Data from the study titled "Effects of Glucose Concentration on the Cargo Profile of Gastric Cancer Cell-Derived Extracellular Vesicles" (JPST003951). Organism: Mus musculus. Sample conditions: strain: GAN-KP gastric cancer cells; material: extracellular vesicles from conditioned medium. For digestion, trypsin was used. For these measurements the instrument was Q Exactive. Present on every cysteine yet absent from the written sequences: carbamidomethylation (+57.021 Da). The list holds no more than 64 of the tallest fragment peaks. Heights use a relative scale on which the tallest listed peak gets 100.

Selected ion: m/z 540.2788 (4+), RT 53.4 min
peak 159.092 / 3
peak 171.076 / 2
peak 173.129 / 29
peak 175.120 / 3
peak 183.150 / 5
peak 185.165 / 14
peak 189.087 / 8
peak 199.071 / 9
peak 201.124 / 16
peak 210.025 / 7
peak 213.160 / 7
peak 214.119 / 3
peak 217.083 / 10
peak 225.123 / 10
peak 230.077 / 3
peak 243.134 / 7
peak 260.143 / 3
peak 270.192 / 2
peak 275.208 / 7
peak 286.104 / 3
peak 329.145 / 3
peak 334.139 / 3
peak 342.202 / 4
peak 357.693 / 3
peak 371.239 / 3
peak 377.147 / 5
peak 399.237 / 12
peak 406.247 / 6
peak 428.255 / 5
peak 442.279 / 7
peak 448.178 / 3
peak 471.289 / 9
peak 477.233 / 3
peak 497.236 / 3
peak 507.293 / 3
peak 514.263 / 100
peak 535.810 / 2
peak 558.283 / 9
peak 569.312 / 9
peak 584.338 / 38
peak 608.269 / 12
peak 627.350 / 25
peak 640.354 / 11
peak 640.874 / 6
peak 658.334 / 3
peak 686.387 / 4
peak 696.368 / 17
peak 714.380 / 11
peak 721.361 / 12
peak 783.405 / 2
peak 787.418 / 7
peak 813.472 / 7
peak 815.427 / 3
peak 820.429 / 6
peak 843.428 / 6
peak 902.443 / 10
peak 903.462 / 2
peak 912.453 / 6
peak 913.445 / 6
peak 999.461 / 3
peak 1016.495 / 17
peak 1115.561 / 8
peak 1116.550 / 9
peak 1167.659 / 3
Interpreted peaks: y2 = 275.208 | y3 = 406.247 | y4 = 569.312 | y5 = 640.354 | y5+++ = 214.119 | y6 = 787.418 | y7 = 902.443 | y8 = 1016.495 | y9 = 1115.561 | y9++ = 558.283 | y11++ = 658.334 | b2 = 270.192 | b3 = 399.237 | b4 = 514.263 | b5 = 627.350 | b6 = 714.380 | b6++ = 357.693 | b7 = 843.428 | y8-NH3 = 999.461 | b4-NH3 = 497.236 | b6-H2O = 696.368 | b8-H2O = 912.453 | a3 = 371.239 | a6 = 686.387 | a7 = 815.427 | int. LS-CO = 173.129 | int. IV-CO = 185.165 | int. SE-CO = 189.087 | int. SE-H2O = 199.071 | int. LS = 201.124 | int. IV = 213.160 | int. SE = 217.083 | int. LE-H2O = 225.123 | int. ND = 230.077 | int. LE = 243.134 | int. MK = 260.143 | int. VND = 329.145 | int. DFA = 334.139 | int. NDF = 377.147
Ranked matches: {"RLEDLSESIVNDFAYMKK": "99%"}
Calculated mass: 2157.0776 Da
Precursor error: +3.9 ppm
Explained intensity: 72%
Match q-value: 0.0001
Protein match: Transmembrane emp24 domain-containing protein 10 (Tmed10, Q9D1D4)
Measured neutral mass: 2157.086 Da
Residues whose order the peaks leave open: R1-L2, S8-I9